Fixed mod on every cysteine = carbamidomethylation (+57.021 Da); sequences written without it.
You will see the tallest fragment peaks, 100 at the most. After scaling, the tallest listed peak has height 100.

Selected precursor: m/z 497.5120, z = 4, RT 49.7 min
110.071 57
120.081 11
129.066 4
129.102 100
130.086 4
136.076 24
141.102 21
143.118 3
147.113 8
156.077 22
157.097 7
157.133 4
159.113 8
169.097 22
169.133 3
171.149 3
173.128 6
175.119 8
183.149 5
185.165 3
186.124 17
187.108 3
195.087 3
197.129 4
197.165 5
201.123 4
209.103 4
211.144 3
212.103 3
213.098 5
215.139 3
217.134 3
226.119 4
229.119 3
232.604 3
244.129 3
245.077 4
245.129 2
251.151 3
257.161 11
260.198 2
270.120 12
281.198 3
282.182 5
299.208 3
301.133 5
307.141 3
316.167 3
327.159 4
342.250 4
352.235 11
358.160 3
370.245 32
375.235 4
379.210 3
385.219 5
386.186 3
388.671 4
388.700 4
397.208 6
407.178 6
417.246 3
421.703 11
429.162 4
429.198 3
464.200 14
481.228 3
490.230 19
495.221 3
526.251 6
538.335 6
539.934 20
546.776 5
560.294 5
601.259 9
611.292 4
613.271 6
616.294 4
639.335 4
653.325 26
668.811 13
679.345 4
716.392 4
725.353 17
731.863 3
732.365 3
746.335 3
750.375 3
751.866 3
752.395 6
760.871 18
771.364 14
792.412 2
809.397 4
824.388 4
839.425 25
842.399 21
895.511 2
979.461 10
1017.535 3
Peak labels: 110.071 -> imm(H), 120.081 -> b3-H2O^2, 129.066 -> b2, 141.102 -> internal PA-CO, 156.077 -> y1, 169.097 -> internal PA, 183.149 -> internal LP-CO, 186.124 -> internal GK, 195.087 -> y2-H2O, 201.123 -> internal LD-CO, 209.103 -> internal HA, 211.144 -> internal LP, 213.098 -> y2, 229.119 -> internal LD, 232.604 -> y5^2, 245.077 -> internal DE, 251.151 -> internal IH, 257.161 -> b3, 270.120 -> y3, 282.182 -> internal LPA, 299.208 -> internal GKL, 301.133 -> y6^2, 327.159 -> y10^3, 342.250 -> a4, 352.235 -> b4-H2O, 358.160 -> internal LDE, 370.245 -> b4, 379.210 -> internal IHAG, 386.186 -> y8^2, 397.208 -> internal PALD, 407.178 -> y4, 421.703 -> y9^2, 429.198 -> internal ALDE, 464.200 -> y5, 490.230 -> y10^2, 495.221 -> internal DEIH, 526.251 -> internal PALDE, 538.335 -> b6, 539.934 -> y16^3, 546.776 -> y11^2, 601.259 -> y6, 611.292 -> y12^2, 639.335 -> y19^3, 668.811 -> y13^2, 725.353 -> y14^2, 751.866 -> y15-H2O^2, 760.871 -> y15^2, 771.364 -> y8, 809.397 -> y16^2, 842.399 -> y9, 979.461 -> y10
Candidate: AGKLPALDEIHAGLHGHGGH
Probability correct: 0.99
Modified residues: none
Chemical formula: C87H135N29O25
Share of listed intensity explained: 59%
Cleavages seen: 18 of 19
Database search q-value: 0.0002
Neutral mass: 1986.019 Da
Order not shown by the fragments: G13-L14

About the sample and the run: For digestion, trypsin was used. Which instrument and fragmentation? Orbitrap Exploris 480 and HCD.